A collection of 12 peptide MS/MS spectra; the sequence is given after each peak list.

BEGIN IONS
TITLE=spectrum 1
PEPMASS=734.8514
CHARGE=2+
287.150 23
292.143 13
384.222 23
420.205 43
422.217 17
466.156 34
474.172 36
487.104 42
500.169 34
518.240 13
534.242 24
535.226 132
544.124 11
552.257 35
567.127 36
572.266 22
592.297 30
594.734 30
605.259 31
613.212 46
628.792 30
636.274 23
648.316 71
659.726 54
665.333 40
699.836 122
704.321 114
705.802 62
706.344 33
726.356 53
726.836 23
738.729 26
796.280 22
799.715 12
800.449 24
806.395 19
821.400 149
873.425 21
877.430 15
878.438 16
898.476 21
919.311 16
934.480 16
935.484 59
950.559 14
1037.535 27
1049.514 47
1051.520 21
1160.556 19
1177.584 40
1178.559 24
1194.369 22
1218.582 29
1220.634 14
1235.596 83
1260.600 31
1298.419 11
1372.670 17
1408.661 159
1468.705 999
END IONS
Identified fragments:
420.205 y3
535.226 y4
648.316 y5
821.400 b6
934.480 b7
1049.514 b8
1468.705 prec
Proposed peptides: {"DVWRTYLDMNR": "90%"}

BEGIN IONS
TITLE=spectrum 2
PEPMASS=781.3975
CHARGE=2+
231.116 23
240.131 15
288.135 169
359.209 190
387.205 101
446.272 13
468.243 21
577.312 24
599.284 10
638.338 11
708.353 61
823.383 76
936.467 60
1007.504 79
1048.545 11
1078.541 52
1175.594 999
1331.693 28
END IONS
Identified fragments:
231.116 b2
288.135 b3
359.209 a4
387.205 b4
446.272 y4
468.243 internal PAALD
577.312 y5
599.284 internal PAALDM
708.353 y6
823.383 y7
936.467 y8
1007.504 y9
1078.541 y10
1175.594 y11
1331.693 y13
Proposed peptides: {"MVGVPAALDMMLTGR": "99%"}

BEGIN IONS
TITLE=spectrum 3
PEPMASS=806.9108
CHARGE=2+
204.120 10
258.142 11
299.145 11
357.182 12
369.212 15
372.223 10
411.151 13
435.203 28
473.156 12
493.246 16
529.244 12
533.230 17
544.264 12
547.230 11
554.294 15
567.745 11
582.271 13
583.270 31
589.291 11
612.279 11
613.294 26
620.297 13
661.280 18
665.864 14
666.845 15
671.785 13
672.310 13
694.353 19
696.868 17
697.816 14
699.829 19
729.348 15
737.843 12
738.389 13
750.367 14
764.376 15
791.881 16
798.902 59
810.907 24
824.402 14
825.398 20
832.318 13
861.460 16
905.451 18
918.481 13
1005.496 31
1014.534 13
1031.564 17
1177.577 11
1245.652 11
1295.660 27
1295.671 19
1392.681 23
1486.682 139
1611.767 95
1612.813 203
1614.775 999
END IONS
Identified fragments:
258.142 y2-NH3
435.203 y3
582.271 y4
589.291 y9-NH3(2+)
824.402 y6
918.481 b8
1014.534 b9-NH3
1031.564 b9
1177.577 y9-NH3
1295.660 y10
Proposed peptides: {"GFLTQNKEIFC[Carbamidomethyl]QK": "90%"}

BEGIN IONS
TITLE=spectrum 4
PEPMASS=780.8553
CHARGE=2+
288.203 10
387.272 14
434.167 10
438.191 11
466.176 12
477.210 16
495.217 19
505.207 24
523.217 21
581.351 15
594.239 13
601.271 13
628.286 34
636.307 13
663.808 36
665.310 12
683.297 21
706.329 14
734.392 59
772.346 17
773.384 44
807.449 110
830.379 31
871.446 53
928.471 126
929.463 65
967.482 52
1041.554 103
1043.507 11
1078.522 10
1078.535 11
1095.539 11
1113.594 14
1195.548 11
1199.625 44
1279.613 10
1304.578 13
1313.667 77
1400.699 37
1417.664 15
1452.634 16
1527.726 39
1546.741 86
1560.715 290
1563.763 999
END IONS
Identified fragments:
288.203 y2
387.272 y3
466.176 b4
581.351 y5
594.239 b5
628.286 y10(2+)
663.808 y11(2+)
772.346 prec-NH3(2+)
807.449 y7
967.482 y8
1078.522 y9-NH3
1095.539 y9
1560.715 prec
Proposed peptides: {"SFAC[Carbamidomethyl]QC[Carbamidomethyl]PEGHVLR": "90%"}

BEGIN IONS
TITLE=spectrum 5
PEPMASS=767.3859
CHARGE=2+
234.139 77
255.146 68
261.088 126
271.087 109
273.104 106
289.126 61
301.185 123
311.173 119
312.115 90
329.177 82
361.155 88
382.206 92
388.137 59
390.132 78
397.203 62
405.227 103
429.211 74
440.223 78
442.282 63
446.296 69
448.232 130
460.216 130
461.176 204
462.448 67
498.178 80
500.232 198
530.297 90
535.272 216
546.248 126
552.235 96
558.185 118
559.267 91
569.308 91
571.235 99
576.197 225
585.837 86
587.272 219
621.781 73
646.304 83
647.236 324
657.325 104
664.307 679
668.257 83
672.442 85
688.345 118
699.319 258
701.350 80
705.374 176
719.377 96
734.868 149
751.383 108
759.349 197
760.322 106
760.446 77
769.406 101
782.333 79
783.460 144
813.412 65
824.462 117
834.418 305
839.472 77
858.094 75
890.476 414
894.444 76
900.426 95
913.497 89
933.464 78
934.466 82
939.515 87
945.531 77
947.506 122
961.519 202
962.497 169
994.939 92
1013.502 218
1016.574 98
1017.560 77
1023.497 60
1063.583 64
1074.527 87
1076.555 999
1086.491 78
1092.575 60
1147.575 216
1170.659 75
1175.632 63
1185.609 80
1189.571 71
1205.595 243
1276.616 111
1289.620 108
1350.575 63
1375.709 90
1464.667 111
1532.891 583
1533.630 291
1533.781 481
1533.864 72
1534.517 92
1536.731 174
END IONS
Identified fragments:
301.185 a4
311.173 b4-H2O
329.177 b4
587.272 b6
688.345 y12(2+)
705.374 y6
834.418 y7
947.506 y8
1076.555 y9
1086.491 b10
1205.595 y10
1375.709 y12
Proposed peptides: {"SAGLEEIEQELTSK": "99%"}

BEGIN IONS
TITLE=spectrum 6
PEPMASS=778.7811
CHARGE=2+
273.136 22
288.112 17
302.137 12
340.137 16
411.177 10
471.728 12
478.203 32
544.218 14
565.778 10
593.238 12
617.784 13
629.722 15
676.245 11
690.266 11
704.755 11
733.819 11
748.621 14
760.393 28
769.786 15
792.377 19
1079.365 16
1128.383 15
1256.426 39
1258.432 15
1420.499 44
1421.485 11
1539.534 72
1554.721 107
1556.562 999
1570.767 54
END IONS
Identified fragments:
273.136 a2
411.177 b3-H2O
544.218 b4
593.238 y5
769.786 prec-H2O(2+)
1079.365 b8
1128.383 y9
1256.426 y10
1556.562 prec
Proposed peptides: {"HYQDC[Carbamidomethyl]MEDMDGR": "90%"}

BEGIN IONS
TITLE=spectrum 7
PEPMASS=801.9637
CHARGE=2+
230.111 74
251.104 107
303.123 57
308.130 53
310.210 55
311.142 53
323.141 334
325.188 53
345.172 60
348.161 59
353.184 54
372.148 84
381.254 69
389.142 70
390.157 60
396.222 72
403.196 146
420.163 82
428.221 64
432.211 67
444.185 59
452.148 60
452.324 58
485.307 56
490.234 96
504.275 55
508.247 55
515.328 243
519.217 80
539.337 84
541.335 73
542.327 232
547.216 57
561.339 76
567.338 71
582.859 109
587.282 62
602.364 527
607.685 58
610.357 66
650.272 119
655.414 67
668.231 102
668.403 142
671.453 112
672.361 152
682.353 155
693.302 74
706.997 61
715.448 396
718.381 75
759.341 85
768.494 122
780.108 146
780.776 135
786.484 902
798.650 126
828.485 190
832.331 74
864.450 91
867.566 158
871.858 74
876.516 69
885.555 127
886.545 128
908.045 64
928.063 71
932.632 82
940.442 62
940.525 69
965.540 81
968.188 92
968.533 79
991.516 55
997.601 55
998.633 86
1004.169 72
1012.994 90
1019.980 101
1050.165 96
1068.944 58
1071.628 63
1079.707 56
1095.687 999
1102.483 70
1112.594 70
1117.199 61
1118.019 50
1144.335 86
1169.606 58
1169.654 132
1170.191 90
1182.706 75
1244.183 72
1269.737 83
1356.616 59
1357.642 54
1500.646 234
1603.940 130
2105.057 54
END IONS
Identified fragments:
403.196 b4-H2O
490.234 b5-H2O
508.247 b5
515.328 y5
539.337 y11-H2O(2+)
582.859 y12-H2O(2+)
587.282 b6-H2O
602.364 y6
715.448 y7
718.381 b7
786.484 y8
885.555 y9
998.633 y10
1095.687 y11
1182.706 y12
1269.737 y13
Proposed peptides: {"VSFSSPLVAISGVALR": "99%"}

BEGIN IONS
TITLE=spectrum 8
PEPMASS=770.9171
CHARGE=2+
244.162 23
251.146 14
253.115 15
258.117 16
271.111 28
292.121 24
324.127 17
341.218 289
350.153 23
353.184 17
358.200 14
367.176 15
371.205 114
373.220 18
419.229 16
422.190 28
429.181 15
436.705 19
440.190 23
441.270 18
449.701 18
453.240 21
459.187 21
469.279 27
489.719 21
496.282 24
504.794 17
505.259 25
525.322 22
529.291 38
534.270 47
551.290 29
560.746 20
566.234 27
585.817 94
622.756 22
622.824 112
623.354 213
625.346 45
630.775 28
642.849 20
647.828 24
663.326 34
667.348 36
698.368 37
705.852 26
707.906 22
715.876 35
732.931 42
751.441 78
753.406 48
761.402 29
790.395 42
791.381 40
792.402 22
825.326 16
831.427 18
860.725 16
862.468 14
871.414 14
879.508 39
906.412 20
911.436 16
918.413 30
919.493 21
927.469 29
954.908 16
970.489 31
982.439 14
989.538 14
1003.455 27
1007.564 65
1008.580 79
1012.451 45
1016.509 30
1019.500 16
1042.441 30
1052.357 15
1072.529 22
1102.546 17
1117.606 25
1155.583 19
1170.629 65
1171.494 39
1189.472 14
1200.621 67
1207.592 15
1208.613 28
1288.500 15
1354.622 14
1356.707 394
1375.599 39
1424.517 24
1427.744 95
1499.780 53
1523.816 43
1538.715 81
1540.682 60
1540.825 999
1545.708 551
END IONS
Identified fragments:
244.162 y2
341.218 y3
469.279 y4
534.270 b4
623.354 y6
705.852 y12-NH3(2+)
751.441 y7
790.395 b6
862.468 y8-NH3
879.508 y8
1007.564 y9
1200.621 b10
1427.744 y12
1540.825 prec
Proposed peptides: {"LSWFQQKPGQPPK": "99%"}

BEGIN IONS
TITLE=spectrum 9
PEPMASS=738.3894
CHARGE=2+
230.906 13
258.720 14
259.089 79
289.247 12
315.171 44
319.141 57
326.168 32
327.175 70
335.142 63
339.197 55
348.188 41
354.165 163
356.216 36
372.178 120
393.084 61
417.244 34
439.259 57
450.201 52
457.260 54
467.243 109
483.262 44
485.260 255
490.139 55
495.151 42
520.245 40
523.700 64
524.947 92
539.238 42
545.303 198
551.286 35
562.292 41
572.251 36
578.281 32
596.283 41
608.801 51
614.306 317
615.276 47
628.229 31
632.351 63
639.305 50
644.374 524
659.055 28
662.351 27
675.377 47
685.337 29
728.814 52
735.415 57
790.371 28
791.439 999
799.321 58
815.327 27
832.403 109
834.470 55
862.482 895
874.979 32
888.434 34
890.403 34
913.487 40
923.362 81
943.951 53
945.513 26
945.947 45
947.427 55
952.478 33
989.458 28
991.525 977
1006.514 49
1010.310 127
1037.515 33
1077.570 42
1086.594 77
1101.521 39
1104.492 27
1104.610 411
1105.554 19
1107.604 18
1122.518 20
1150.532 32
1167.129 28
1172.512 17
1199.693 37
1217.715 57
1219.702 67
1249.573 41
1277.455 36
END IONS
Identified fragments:
259.089 b2
354.165 b3-H2O
356.216 internal EII
372.178 b3
417.244 y3
467.243 b4-H2O
485.260 b4
545.303 y4
596.283 b5-H2O
614.306 b5
644.374 y5
685.337 b6
791.439 y6
832.403 b7
862.482 y7
991.525 y8
1086.594 y9-H2O
1104.610 y9
1199.693 y10-H2O
Proposed peptides: {"EEIIEAFVQELR": "99%"}

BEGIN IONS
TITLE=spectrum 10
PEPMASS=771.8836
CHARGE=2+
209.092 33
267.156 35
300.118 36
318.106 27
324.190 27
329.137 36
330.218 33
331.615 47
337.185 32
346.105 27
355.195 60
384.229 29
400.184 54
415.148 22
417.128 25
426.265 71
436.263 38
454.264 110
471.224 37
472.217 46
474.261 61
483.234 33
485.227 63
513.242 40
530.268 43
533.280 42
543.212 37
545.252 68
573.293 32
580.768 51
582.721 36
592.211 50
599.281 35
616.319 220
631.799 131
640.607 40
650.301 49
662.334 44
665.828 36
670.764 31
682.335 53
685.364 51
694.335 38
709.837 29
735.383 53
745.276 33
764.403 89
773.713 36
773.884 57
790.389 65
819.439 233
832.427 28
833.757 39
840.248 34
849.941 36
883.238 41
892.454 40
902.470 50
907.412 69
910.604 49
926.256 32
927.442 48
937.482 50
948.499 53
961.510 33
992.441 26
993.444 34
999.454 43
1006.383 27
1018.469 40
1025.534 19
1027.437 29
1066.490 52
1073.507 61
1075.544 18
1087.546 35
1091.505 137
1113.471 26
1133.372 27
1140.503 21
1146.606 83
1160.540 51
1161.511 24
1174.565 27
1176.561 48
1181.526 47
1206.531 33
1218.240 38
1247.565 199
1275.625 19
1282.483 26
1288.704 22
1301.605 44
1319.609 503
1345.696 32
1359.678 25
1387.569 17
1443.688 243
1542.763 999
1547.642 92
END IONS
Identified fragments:
454.264 b5
545.252 y10(2+)
580.768 y11(2+)
616.319 y5
927.442 b10
992.441 y9
1160.540 y11
1247.565 y12
1443.688 y14
1542.763 prec
Proposed peptides: {"VPVSAPSSSDPWTGR": "90%"}

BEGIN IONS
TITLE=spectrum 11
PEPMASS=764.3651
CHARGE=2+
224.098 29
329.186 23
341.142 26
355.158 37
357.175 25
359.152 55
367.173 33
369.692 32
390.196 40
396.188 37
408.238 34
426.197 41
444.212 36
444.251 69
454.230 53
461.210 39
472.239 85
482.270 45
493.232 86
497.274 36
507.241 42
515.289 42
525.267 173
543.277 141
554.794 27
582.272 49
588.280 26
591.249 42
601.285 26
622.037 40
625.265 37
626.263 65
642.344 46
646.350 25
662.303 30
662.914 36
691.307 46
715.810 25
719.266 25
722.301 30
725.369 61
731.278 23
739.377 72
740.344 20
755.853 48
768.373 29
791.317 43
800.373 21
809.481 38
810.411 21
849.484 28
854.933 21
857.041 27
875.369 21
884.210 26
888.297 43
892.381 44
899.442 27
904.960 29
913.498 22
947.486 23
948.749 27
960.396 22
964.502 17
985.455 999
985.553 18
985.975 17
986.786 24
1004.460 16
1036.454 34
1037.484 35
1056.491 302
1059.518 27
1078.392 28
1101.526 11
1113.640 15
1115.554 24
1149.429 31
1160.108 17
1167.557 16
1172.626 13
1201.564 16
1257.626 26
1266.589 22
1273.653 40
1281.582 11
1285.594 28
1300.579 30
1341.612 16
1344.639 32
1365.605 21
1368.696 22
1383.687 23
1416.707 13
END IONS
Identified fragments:
341.142 b4-H2O
357.175 internal GDLA
359.152 b4
454.230 b5-H2O
472.239 b5
493.232 y7(2+)
525.267 b6-H2O
543.277 b6
625.265 internal PPEWD
662.303 y4
755.853 prec-NH3(2+)
985.455 y7
1056.491 y8
1266.589 y10-H2O
1341.612 y11
Proposed peptides: {"SVGDLAPPEWDWR": "90%"}

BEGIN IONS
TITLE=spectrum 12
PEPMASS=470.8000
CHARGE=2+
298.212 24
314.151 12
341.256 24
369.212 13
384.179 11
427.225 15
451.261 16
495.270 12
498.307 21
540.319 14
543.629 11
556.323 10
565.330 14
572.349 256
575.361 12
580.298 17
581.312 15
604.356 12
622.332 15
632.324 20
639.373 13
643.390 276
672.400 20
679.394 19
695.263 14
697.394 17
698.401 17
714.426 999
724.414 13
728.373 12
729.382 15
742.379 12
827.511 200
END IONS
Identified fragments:
298.212 b3
498.307 y4-NH3
572.349 y5
643.390 y6
697.394 y7-NH3
714.426 y7
827.511 y8
Proposed peptides: {"LLAAGQVIR": "99%"}

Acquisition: Organism(s): Homo sapiens. Peptides were generated by digestion with trypsin. Mass spectrometer used: timsTOF Pro. Peaks come from MaxQuant's processed lists, in which most multiply charged fragments are given as 1+.